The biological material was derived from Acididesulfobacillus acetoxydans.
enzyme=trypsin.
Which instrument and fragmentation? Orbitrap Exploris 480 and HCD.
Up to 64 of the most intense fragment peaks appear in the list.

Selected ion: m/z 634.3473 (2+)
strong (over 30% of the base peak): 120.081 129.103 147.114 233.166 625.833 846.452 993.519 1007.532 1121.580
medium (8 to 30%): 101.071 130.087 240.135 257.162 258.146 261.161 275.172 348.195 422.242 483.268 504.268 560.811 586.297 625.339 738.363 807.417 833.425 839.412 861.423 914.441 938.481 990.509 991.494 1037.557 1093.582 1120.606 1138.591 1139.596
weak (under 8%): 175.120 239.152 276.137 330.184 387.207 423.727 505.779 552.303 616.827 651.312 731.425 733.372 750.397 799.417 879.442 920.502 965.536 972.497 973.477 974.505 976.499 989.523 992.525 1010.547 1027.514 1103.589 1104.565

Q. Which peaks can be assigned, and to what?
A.
- 846.452: b(7)+
- 120.081: imm(F)
- 233.166: a(2)+
- 1007.532: y(8)+
- 993.519: b(8)+
- 129.103: y(1)-H2O+
- 1121.580: b(9)+
- 147.114: y(1)+
- 625.833: p-NH3++
- 990.509: y(8)-NH3+
- 261.161: b(2)+
- 422.242: y(3)+
- 560.811: y(9)++
- 130.087: y(1)-NH3+
- 258.146: y(2)-NH3+
- 101.071: imm(Q)
- 1093.582: a(9)+
- 504.268: y(8)++
- 625.339: p-H2O++
- 257.162: y(2)-H2O+
- 275.172: y(2)+
- 807.417: y(6)+
- 1120.606: y(9)+
- 348.195: b(3)+
- 920.502: y(7)+
- 989.523: y(8)-H2O+
- 276.137: FQ internal
- 552.303: y(9)-NH3++
- 1103.589: y(9)-NH3+
- 651.312: y(5)+
- 731.425: b(6)+
- 330.184: b(3)-H2O+
- 976.499: b(8)-NH3+
- 423.727: b(7)++

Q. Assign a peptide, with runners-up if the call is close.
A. FLSLRNDFQK, probability 99%
Likely co-fragmented peptide: KTVVTGVEMFR, charge 2, m/z 633.85; its peaks: y(1)+ 175.120, y(6)+ 738.363, y(7)+ 839.412, y(8)+ 938.481, y(9)+ 1037.557, y(10)+ 1138.591